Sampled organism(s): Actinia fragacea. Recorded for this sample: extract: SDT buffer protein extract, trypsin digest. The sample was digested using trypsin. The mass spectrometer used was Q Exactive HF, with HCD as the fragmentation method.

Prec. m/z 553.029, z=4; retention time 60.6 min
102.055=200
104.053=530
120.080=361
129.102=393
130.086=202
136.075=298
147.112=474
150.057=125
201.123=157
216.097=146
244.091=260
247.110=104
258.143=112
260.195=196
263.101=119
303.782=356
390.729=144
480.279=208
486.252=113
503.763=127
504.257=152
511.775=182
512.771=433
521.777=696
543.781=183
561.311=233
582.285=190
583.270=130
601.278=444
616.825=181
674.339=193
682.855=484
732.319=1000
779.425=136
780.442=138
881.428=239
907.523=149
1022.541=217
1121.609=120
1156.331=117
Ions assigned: 147.112 -> y(1), 260.195 -> y(2), 480.279 -> y(4), 779.425 -> y(7), 907.523 -> y(8), 1022.541 -> y(9), 511.775 -> y(9)^2+, 1121.609 -> y(10), 561.311 -> y(10)^2+, 682.855 -> y(12)^2+, 258.143 -> b(2), 486.252 -> b(4), 601.278 -> b(5), 732.319 -> b(6), 129.102 -> y(1)-H2O, 130.086 -> y(1)-NH3, 616.825 -> y(11)-H2O^2+, 674.339 -> y(12)-NH3^2+, 583.270 -> b(5)-H2O, 216.097 -> int(NE-CO), 244.091 -> int(NE), 102.055 -> immonium E, 104.053 -> immonium M, 136.075 -> immonium Y
Putative peptide: KELDDMINEVDKEGLGYIK
Certainty: 99%
Runners-up: none
PTMs: none | Formula: C96H157N23O34S | Backbone bonds with an ion: 12 of 18 | Protein: Calmodulin-like protein 12 (LOC116305655, A0A6P8IVY0) | Residues: 228-246 | Order not fixed by the main ion series: K1-E2, L3-D4, N8-E9, E13-L15, G16-Y17